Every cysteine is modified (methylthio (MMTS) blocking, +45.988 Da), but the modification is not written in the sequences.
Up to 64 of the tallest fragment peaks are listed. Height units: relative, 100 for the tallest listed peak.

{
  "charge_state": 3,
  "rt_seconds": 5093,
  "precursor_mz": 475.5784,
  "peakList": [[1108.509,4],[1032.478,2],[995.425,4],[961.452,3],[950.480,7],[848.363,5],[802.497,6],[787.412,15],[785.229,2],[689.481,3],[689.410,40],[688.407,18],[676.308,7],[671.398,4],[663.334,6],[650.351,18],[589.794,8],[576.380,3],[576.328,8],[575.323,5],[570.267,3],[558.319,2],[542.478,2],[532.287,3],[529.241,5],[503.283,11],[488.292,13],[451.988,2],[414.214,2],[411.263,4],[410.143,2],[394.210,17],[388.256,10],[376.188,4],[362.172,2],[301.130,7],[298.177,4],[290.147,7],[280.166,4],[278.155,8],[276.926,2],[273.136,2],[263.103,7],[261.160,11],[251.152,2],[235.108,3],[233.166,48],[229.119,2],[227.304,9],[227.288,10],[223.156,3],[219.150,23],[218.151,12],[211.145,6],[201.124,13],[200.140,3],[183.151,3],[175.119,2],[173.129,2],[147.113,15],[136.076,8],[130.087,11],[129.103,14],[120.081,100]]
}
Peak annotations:
- 147.113: y1 +K
- 218.151: y2 +A
- 388.256: y4 +GI
- 503.283: y5 +N(+0.98)
- 650.351: y6 +F
- 787.412: y7 +H
- 394.210: y7++
- 950.480: y8 +Y
- 532.287: y9++ +I
- 589.794: y10++ +D
- 663.334: y11++ +F
- 362.172: b3 +VFD
- 129.103: y1-H2O
- 130.087: y1-NH3
- 200.140: y2-H2O
- 201.124: y2-NH3
- 219.150: a2
- 229.119: int. DI
- 235.108: int. FD-CO
- 263.103: int. FD
- 273.136: int. YH-CO
- 301.130: int. YH
- 376.188: int. FDI
- 414.214: int. IYH
- 529.241: int. DIYH
- 120.081: imm F
- 136.076: imm Y
Best candidate: VFDIYHFN(+0.98)GIAK (99%)
Elemental formula: C69H97N15O18
Error: -0.2 ppm
Intensity explained: 56%
Bonds covered: 10 of 11
Neutral mass: 1423.713 Da

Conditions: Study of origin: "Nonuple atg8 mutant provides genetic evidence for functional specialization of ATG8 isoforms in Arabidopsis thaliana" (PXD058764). Source species: Arabidopsis thaliana. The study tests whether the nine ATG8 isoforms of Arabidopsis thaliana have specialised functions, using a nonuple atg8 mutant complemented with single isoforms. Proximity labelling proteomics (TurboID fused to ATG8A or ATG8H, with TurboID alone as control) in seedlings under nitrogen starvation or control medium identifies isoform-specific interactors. The sample was digested using trypsin. Which instrument and fragmentation? Orbitrap Exploris 480 and HCD.